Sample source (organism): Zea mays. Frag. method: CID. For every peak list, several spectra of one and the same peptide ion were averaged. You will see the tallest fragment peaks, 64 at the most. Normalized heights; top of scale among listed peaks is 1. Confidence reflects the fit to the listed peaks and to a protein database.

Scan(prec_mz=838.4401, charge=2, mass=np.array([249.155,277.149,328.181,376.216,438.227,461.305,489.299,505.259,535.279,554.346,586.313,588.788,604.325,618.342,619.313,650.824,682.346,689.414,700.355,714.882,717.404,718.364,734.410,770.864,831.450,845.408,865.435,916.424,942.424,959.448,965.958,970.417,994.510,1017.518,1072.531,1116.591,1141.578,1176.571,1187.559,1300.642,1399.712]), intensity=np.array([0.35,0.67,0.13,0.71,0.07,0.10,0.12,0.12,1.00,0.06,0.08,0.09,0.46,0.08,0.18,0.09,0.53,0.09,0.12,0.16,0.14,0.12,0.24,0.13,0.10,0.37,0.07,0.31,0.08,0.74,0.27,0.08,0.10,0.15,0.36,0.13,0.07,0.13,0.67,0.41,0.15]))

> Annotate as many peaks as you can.
y4+ at 438.227, y5+ at 535.279, y6+ at 682.346, y7+ at 845.408, y8+ at 959.448, y9+ at 1072.531, y10+ at 1187.559, y11+ at 1300.642, y11++ at 650.824, y12+ at 1399.712, y12++ at 700.355, b2+ at 277.149, b3+ at 376.216, b4+ at 489.299, b5+ at 604.325, b6+ at 717.404, b7+ at 831.450, b8+ at 994.510, b9+ at 1141.578, y8-NH3+ at 942.424, b5-H2O+ at 586.313, a2+ at 249.155, a4+ at 461.305, a6+ at 689.414, int(VID) at 328.181

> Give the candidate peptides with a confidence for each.
1. YLVIDINYFPGYAK, probability 99%

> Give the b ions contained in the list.
b2, b3, b4, b5, b6, b7, b8 and b9.

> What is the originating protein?
Inositol-tetrakisphosphate 1-kinase 1 (ITPK1, Q84Y01), residues 293 to 306.